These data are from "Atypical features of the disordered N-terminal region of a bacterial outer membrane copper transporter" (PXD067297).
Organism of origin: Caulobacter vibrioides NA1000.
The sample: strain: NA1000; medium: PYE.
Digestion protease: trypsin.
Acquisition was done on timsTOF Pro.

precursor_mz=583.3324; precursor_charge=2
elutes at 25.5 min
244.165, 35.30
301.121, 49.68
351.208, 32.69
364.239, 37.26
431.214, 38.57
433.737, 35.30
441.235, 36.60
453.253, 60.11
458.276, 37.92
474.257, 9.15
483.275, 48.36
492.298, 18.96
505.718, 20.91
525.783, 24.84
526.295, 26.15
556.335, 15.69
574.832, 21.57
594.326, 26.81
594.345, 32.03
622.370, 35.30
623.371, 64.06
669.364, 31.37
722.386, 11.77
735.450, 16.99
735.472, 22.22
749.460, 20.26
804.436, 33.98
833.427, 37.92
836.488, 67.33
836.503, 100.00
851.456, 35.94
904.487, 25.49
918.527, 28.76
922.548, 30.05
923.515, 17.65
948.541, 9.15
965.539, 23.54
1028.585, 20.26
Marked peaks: [(244.165, "y2 +PK"), (622.370, "y6"), (735.450, "y7 +L"), (836.503, "y8 +T"), (965.539, "y9 +E"), (483.275, "y9^2+"), (431.214, "b4"), (851.456, "b8"), (526.295, "b5-18"), (904.487, "b9-18")]
Matches:
- TVETLLHGAPK: 50%
- TVETILHGAPK: 50%
Leucine and isoleucine cannot be told apart here.